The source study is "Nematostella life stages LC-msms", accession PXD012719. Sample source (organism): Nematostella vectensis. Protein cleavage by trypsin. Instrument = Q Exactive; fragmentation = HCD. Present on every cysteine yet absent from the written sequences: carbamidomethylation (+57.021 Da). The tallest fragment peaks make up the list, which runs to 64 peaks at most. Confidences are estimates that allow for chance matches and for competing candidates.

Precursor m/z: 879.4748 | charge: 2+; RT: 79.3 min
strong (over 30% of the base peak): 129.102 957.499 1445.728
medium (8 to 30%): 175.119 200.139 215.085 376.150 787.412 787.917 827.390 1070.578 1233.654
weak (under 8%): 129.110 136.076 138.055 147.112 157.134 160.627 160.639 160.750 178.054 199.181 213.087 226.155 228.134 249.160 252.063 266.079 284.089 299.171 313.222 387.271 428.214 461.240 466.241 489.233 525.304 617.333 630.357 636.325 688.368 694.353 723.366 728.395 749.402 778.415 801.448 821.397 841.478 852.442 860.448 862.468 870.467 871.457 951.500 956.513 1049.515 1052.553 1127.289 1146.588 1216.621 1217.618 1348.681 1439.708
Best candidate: LAKPDYLPTEQDVLR
ID confidence: 99%
Mods: none
Chemical formula: C79H128N20O25
Monoisotopic mass: 1756.9359 Da
Explained intensity: 52%
Backbone bonds with an ion: 10 of 14
Taxon: Nematostella vectensis
Neutral mass: 1756.935 Da
Residues the ladder does not order: L1-A2, T9-E10, Q11-D12, V13-L14
Peak annotations: 175.12 = y1; 387.27 = y3; 630.36 = y5; 860.45 = y7; 957.50 = y8; 1070.58 = y9; 1233.65 = y10; 617.33 = y10 2+; 1348.68 = y11; 1445.73 = y12; 723.37 = y12 2+; 787.41 = y13 2+; 313.22 = b3; 525.30 = b5; 688.37 = b6; 801.45 = b7; 1216.62 = y10-NH3; 778.42 = y13-H2O 2+; 157.13 = a2; 870.47 = precursor-H2O 2+; 200.14 = internal AK; 213.09 = internal PD; 226.16 = internal KP; 376.15 = internal PDY; 489.23 = internal PDYL; 136.08 = Y immonium; 787.92 = y13 2+ M+1